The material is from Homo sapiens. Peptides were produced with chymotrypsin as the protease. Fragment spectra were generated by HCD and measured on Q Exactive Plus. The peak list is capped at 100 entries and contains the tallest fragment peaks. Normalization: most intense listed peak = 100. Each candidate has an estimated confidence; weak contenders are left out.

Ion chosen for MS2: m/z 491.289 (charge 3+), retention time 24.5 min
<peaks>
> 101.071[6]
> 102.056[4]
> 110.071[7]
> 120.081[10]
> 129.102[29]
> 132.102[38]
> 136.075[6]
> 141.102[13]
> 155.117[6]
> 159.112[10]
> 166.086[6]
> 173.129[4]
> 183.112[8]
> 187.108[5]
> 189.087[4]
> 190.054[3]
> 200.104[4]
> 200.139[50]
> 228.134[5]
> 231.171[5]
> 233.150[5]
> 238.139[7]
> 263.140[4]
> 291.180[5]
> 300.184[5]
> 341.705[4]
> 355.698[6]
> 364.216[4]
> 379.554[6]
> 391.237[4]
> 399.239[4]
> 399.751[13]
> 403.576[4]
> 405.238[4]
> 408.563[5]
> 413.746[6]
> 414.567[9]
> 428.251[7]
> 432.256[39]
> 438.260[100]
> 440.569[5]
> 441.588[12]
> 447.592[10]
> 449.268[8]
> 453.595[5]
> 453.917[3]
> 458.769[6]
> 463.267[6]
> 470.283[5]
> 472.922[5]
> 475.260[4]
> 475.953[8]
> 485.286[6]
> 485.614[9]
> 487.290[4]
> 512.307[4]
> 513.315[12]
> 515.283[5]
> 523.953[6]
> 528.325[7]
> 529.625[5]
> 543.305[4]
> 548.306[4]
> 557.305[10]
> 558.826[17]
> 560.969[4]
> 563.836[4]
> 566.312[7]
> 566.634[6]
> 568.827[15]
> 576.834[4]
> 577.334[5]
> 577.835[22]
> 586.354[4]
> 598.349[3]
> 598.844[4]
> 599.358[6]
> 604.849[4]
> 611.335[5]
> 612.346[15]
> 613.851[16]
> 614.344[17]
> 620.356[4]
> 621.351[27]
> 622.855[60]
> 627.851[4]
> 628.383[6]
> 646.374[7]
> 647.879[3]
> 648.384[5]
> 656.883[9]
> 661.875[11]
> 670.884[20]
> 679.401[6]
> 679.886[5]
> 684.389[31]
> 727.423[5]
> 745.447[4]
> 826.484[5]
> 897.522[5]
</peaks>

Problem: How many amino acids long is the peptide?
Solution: It contains 14 residues.

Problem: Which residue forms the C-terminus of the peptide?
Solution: Leucine or isoleucine (L/I).

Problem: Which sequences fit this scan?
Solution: VGRSKAQVAKESVL
Confidence: 0.99
Lower-ranked matches: n/a

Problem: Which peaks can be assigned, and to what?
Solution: y1 = 132.102 | y2 = 231.171 | y6 = 646.374 | y7 = 745.447 | b5 = 528.325 | b6 = 599.358 | b6++ = 300.184 | b7 = 727.423 | b7++ = 364.216 | b8 = 826.484 | b8++ = 413.746 | b9 = 897.522 | b9++ = 449.268 | b10++ = 513.315 | b11++ = 577.835 | b12++ = 621.351 | b13++ = 670.884 | y8-H2O++ = 428.251 | b6-H2O++ = 291.180 | b7-NH3++ = 355.698 | b8-NH3++ = 405.238 | b11-H2O++ = 568.827 | b12-H2O++ = 612.346 | b13-H2O++ = 661.875 | a2 = 129.102 | p-H2O+++ = 485.286 | p-NH3+++ = 485.614 | imm(Q) = 101.071 | imm(E) = 102.056